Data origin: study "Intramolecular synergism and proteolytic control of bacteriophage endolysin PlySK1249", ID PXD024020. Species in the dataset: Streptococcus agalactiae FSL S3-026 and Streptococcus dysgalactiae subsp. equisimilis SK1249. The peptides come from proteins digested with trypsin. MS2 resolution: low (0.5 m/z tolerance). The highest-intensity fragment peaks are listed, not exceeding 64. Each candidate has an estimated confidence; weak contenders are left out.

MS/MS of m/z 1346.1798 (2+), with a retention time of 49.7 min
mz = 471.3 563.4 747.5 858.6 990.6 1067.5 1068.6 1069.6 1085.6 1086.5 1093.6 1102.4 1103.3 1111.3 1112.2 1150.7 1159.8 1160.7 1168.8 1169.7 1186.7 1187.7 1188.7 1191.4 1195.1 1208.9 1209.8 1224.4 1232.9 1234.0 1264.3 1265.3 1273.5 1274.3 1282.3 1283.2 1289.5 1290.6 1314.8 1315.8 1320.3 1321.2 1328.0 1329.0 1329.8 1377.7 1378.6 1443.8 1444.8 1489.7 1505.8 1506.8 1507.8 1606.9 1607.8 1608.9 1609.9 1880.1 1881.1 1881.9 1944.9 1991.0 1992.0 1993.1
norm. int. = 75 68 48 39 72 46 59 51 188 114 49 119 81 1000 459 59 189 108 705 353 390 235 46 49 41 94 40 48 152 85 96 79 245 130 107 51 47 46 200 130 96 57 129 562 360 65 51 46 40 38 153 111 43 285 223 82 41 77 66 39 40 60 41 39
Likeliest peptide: NIKDNVQGTDYEKPVNEAITSVEK
Probability: 0.99
Chemical formula: C115H187N31O43
Calculated mass: 2690.3399 Da
Mass error: +1.9 ppm
Intensity explained: 61%
Backbone bonds with an ion: 12 of 23
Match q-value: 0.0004
Measured neutral mass: 2690.345 Da
Order not shown by the fragments: N1-I2, N5-D10, P14-V15, N16-E17, A18-I19, T20-V22
Marked peaks: 471.3 = b4 | 563.4 = y5 | 747.5 = y7 | 858.6 = y8-H2O | 990.6 = y9 | 1067.5 = b10-H2O | 1068.6 = b10-NH3 | 1069.6 = b10-NH3 13C | 1085.6 = b10 | 1086.5 = b10 13C | 1102.4 = y20-H2O++ | 1111.3 = y20++ | 1159.8 = y21-H2O++ | 1168.8 = y21++ | 1186.7 = y11 | 1187.7 = y11 13C | 1208.9 = b22++ | 1232.9 = y22++ | 1264.3 = b23-H2O++ | 1273.5 = b23++ | 1314.8 = y12 | 1315.8 = y12 13C | 1377.7 = b12 | 1378.6 = b12 13C | 1443.8 = y13 | 1444.8 = y13 13C | 1505.8 = b13 | 1506.8 = b13 13C | 1606.9 = y14 | 1607.8 = y14 13C | 1944.9 = b17 | 1991.0 = y18-NH3 | 1992.0 = y18-NH3 13C